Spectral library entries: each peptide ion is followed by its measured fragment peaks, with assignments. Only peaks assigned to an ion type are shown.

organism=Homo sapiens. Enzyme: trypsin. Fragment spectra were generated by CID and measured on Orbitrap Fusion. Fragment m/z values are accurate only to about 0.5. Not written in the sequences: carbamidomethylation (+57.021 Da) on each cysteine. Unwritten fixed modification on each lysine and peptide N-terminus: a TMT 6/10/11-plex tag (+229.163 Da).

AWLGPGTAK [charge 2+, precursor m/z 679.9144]
273.34 = 9 <a(1)>
301.43 = 26 <b(1)>
376.44 = 25 <y(1)>
447.45 = 13 <y(2)>
459.43 = 17 <a(2)>
487.55 = 46 <b(2)>
572.58 = 18 <a(3)>
600.67 = 77 <b(3)>
702.38 = 44 <y(5)>
759.68 = 100 <y(6)>
872.62 = 50 <y(7)>
Reliability: high, 99%